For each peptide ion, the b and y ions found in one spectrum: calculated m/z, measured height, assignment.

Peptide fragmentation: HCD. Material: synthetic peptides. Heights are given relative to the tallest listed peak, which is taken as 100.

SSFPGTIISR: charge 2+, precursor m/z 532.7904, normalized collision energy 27
175.071=4 b2
175.119=1 y1
262.151=2 y2
322.140=2 b3
372.224=72 y7^2+
375.235=3 y3
445.758=29 y8^2+
488.319=3 y4
589.367=3 y5
646.388=14 y6
743.441=100 y7
890.509=5 y8

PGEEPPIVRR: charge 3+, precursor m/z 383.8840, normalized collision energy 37
155.081=16 b2
175.119=55 y1
215.648=1 y3^2+
272.190=1 y4^2+
284.124=10 b3
320.716=65 y5^2+
331.220=3 y2
369.243=100 y6^2+
413.167=10 b4
430.288=9 y3
433.764=6 y7^2+
498.285=3 y8^2+
510.219=6 b5
526.796=25 y9^2+
543.373=8 y4
640.425=44 y5
737.478=18 y6

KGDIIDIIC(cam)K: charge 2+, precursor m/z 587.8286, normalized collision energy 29
147.113=23 y1
186.124=7 b2
301.151=18 b3
307.143=100 y2
414.235=14 b4
420.228=25 y3
527.319=16 b5
533.312=29 y4
642.346=36 b6
648.339=29 y5
755.430=46 b7
761.423=32 y6
868.514=48 b8
874.507=18 y7
989.534=16 y8
1028.544=11 b9
1046.555=64 y9

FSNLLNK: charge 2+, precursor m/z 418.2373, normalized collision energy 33
147.113=31 y1
235.108=27 b2
261.156=100 y2
349.151=15 b3
374.240=53 y3
462.235=2 b4
487.324=28 y4
575.319=1 b5
601.367=74 y5

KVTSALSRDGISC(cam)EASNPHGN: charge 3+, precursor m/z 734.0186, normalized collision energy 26
133.061=12 y1
228.171=13 b2
327.141=8 y3
329.218=5 b3
424.194=18 y4
479.769=4 b9^2+
536.709=4 y10^2+
538.237=4 y5
564.822=7 b11^2+
625.269=4 y6
696.306=7 y7
752.875=7 b14^2+
757.326=5 y14^2+
800.842=6 y15^2+
825.349=5 y8
831.909=9 b16^2+
857.384=19 y16^2+
888.931=22 b17^2+
892.903=17 y17^2+
936.419=27 y18^2+
986.943=100 y19^2+
1036.477=37 y20^2+
1072.411=6 y10
1128.637=5 b11

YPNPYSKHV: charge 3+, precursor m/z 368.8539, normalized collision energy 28
118.086=13 y1
255.145=56 y2
261.123=10 b2
365.698=41 y6^2+
375.166=11 b3
383.240=6 y3
422.719=15 y7^2+
470.272=23 y4
471.246=23 y8^2+
472.219=3 b4
633.336=14 y5
730.388=100 y6
844.431=9 y7

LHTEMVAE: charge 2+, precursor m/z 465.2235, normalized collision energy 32
148.060=100 y1
219.098=61 y2
251.150=41 b2
352.198=13 b3
481.241=30 b4
612.281=52 b5
711.349=30 b6
782.387=6 b7

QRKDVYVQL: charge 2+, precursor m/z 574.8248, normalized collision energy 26
132.102=3 y1
260.160=46 y2
285.167=3 b2
359.229=9 y3
395.714=5 b6^2+
413.262=1 b3
445.248=17 b7^2+
509.277=64 b8^2+
522.292=3 y4
528.289=9 b4
621.361=1 y5
627.357=16 b5
790.421=33 b6
889.489=100 b7
1017.548=5 b8

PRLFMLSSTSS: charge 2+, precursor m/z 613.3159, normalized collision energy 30
106.050=21 y1
193.082=100 y2
254.161=9 b2
294.130=17 y3
323.181=7 b5^2+
367.245=8 b3
379.723=17 b6^2+
381.162=5 y4
423.239=22 b7^2+
466.755=9 b8^2+
468.194=6 y5
514.314=18 b4
560.795=3 b10^2+
645.354=46 b5
758.438=76 b6
845.470=55 b7
932.502=38 b8
1033.550=38 b9
1120.582=4 b10

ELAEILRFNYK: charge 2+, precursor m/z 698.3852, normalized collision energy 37
147.113=39 y1
243.134=70 b2
310.176=30 y2
314.171=34 b3
424.219=10 y3
443.214=13 b4
477.282=5 y7^2+
541.803=8 y8^2+
556.298=4 b5
571.287=12 y4
577.322=16 y9^2+
633.864=6 y10^2+
727.389=28 y5
825.483=21 b7
840.473=57 y6
953.557=58 y7
972.551=5 b8
1082.599=58 y8
1086.594=23 b9
1153.636=100 y9
1249.658=6 b10
1266.720=5 y10

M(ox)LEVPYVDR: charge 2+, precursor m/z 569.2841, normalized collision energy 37
175.119=38 y1
261.127=57 b2
290.146=4 y2
325.169=6 y5^2+
389.214=5 y3
390.169=43 b3
489.238=2 b4
552.278=8 y4
649.330=100 y5
748.399=33 y6
877.441=34 y7
990.525=7 y8

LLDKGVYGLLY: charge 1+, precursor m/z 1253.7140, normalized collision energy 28
227.175=3 b2
295.165=2 y2
342.202=5 b3
470.297=11 b4
527.319=14 b5
626.387=57 b6
628.334=4 y5
784.424=3 y7
789.451=50 b7
846.472=37 b8
912.519=12 y8
959.556=86 b9
1027.546=14 y9
1072.640=100 b10